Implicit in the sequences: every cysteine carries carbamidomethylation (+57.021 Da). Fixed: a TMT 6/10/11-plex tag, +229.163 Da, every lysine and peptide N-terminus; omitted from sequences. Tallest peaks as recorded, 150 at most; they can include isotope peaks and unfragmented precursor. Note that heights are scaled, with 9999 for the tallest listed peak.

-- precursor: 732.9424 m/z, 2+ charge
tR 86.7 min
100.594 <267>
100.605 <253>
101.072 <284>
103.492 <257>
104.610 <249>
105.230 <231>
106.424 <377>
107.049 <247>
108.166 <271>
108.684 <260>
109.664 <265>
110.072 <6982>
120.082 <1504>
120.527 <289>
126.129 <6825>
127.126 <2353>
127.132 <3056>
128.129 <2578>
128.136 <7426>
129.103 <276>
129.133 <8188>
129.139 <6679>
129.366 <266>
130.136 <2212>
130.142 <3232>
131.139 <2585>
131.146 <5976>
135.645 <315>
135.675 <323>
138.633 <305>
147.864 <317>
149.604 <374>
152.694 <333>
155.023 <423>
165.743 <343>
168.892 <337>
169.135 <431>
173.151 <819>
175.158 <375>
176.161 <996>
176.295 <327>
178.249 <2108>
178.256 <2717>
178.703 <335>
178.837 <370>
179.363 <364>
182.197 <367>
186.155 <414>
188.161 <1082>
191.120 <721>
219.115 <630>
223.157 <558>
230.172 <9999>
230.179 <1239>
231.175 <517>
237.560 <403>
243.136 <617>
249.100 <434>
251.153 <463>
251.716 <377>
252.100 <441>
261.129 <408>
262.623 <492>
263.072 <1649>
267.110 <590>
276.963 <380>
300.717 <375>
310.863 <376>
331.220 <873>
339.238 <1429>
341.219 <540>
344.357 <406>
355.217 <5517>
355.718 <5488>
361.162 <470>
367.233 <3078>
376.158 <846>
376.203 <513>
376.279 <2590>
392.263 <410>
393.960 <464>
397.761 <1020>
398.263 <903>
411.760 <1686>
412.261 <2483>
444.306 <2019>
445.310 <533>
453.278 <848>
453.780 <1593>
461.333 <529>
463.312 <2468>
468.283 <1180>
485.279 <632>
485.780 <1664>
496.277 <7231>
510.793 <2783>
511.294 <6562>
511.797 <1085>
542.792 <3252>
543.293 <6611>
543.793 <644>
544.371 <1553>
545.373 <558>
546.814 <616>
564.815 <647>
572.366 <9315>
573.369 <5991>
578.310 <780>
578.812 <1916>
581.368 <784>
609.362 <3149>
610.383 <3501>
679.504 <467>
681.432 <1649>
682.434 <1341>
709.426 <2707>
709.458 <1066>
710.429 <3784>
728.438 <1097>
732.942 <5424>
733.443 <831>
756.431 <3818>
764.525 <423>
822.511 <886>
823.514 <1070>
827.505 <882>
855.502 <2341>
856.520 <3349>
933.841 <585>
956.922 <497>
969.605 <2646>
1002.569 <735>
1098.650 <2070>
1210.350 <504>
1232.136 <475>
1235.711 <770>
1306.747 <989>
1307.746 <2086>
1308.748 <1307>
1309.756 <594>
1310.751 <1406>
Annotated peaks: 376.279 [y1 +K] | 463.312 [y2 +S] | 610.383 [y3 +F] | 709.458 [y4 +V] | 856.520 [y5 +F] | 969.605 [y6 +I] | 1098.650 [y7 +E] | 367.233 [b1 +H] | 496.277 [b2 +E] | 609.362 [b3 +I] | 756.431 [b4 +F] | 855.502 [b5 +V] | 1002.569 [b6 +F] | 339.238 [a1] | 468.283 [a2] | 581.368 [a3] | 728.438 [a4] | 827.505 [a5] | 732.942 [precursor^2+] | 110.072 [H immonium] | 120.082 [F immonium] | 230.172 [intact tag] | 126.129 [tag reporter] | 127.126 [tag reporter] | 127.132 [tag reporter] | 128.129 [tag reporter] | 128.136 [tag reporter] | 129.133 [tag reporter] | 129.139 [tag reporter] | 130.136 [tag reporter] | 130.142 [tag reporter] | 131.139 [tag reporter] | 131.146 [tag reporter] | 231.175 [intact tag isotope] | 733.443 [precursor^2+ isotope]
Suggested sequence: HEIFVFSK, confident
PTMs: only the fixed ones
Molecular formula: C65[13C]8H111N13[15N]2O16
Theoretical neutral mass: 1463.8542 Da
Backbone bonds with an ion: 7 of 7
From protein: Glycosyl transferase family 2 (Dhaf_4188, B8FTV3)
Residues: 490-497
Measured neutral mass: 1463.870 Da
Order not shown by the fragments: none

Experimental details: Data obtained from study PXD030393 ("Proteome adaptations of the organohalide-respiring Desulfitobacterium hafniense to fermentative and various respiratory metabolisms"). The sample derives from Desulfitobacterium hafniense DCB-2. Experimental condition: strain: DCB-2; material: cells; extract: OFF-Gel peptide fraction; fraction: 09. The enzyme used for digestion was trypsin. Data were collected with HCD fragmentation on Orbitrap Fusion Lumos.